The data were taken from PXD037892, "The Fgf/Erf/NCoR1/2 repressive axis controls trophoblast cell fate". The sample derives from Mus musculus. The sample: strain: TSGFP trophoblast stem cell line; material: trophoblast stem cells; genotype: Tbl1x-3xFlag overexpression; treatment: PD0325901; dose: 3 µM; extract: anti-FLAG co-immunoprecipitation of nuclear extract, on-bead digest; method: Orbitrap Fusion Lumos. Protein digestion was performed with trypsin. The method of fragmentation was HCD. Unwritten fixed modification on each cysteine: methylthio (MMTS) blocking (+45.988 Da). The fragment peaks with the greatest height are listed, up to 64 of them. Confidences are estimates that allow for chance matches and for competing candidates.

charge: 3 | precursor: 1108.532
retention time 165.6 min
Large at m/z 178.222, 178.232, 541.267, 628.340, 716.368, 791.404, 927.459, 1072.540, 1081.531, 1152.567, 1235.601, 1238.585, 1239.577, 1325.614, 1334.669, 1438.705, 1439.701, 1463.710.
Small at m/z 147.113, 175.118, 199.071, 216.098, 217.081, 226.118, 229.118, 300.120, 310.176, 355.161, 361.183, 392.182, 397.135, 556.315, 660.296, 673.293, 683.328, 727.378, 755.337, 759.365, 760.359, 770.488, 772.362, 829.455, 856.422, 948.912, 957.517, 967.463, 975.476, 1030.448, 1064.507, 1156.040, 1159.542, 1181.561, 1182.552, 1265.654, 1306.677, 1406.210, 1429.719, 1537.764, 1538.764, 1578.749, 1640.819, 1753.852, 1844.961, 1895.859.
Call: GRLPYELQDYVEDTSEYIAPQEGNFVYK
Est. probability: 0.99
PTMs: none
Theoretical neutral mass: 3322.5670 Da
Intensity explained: 48%
Bonds covered: 17 of 27
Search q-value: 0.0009
Protein match: Little elongation complex subunit 2 (Ice2, Q3UZ18)
Neutral mass: 3322.574 Da
Peak assignments:
- 1081.531: y9
- 1152.567: y10
- 1072.540: b9
- 541.267: y9²⁺
- 1334.669: b11
- 1235.601: b10
- 1463.710: b12
- 716.368: b6
- 856.422: y7
- 1265.654: y11
- 727.378: y6
- 310.176: y2
- 829.455: b7
- 1578.749: b13
- 1306.677: a11
- 957.517: b8
- 355.161: internal PQE
- 147.113: y1
- 226.118: internal PQ
- 1895.859: b16
- 1064.507: y9-NH3
- 673.293: internal PQEGNF
- 199.071: internal DT-H2O
- 217.081: internal DT
- 556.315: y4
- 967.463: y8-NH3
Apparently also in the isolation window: DLYANTVLSGGTTMYPGIADR, 2+, precursor 1108.04. Ions: y1 175.118, b2 229.118, y3 361.183, b3 392.182, y6 628.340, y7 791.404, y11 1181.561, y12 1238.585, y13 1325.614, y14 1438.705, y15 1537.764